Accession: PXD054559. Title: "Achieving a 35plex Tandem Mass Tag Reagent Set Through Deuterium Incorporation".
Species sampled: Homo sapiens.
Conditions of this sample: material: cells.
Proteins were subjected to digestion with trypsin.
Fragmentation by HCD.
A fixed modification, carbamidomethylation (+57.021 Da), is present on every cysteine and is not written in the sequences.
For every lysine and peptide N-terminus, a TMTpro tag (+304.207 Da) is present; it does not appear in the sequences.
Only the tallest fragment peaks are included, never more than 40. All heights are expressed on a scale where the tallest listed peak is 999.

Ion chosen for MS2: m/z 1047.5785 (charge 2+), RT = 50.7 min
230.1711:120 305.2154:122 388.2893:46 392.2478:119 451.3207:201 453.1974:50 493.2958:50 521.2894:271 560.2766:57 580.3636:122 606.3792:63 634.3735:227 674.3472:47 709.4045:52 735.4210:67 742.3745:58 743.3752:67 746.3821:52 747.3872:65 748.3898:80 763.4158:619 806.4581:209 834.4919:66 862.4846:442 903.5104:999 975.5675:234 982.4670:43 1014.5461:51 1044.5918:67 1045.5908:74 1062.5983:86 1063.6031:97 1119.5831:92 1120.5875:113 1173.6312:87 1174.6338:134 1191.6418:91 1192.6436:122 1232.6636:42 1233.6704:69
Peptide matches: {"SEIEVISEPPEEK": "99%"}
Precursor error: +1.7 ppm
Backbone bonds with an ion: 12 of 12
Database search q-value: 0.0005
Protein: SLIT-ROBO Rho GTPase-activating protein 2 (SRGAP2, O75044)
What each peak is:
- y5, 903.5104
- b4, 763.4158
- b5, 862.4846
- b2, 521.2894
- b6, 975.5675
- b3, 634.3735
- y4, 806.4581
- y1, 451.3207
- b8 M+1, 1192.6436
- cleaved tag, 305.2154
- y2, 580.3636
- b1, 392.2478
- y7 M+1, 1120.5875
- b7 M+1, 1063.6031
- y7, 1119.5831
- b8, 1191.6418
- b8-H2O, 1173.6312
- b7, 1062.5983
- b7-H2O M+1, 1045.5908
- a4, 735.4210
- b7-H2O, 1044.5918
- a5, 834.4919
- a3, 606.3792
- y3, 709.4045
- y6-H2O, 1014.5461
- a2, 493.2958
- int(EPPE), 453.1974
- y8, 1232.6636